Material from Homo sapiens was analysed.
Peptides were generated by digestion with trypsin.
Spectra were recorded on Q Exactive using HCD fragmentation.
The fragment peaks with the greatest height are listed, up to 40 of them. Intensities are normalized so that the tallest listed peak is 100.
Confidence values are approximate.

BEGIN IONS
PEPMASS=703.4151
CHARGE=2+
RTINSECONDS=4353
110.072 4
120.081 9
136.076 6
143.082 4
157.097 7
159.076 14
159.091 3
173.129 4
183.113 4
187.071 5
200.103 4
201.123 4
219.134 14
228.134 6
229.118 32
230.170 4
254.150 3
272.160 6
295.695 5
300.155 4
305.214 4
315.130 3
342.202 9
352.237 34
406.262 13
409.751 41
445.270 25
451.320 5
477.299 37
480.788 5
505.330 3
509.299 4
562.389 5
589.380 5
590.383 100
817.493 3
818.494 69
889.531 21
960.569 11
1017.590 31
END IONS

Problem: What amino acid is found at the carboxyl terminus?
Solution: The residue is leucine or isoleucine (L/I).

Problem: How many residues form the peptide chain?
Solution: Residues: 12.

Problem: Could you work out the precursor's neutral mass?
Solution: In daltons, 1404.816, from (m/z − 1.00728) × 2.

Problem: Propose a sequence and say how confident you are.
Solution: (+304.21)-TALLDAAGVASL
Probability: 99%

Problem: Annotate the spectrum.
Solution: 143.08 int(AA); 157.10 int(GV); 159.08 int(AS); 187.07 int(DA); 200.10 int(AAG); 201.12 y2-H2O; 219.13 y2; 228.13 int(AGV); 229.12 int(LD); 272.16 y3-H2O; 300.16 int(LDA); 305.21 intact tag; 315.13 int(DAAG); 342.20 int(LLD); 406.26 b1; 477.30 b2; 562.39 a3; 590.38 b3; 818.49 b5; 889.53 b6; 960.57 b7; 1017.59 b8

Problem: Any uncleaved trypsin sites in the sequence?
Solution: Missed cleavages: none.

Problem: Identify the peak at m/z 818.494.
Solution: m/z 818.494 is due to b5, that is, the first 5 residues (TALLD), charge 1+.

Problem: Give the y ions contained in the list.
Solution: y2.

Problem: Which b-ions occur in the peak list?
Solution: b1, b2, b3, b5, b6, b7 and b8.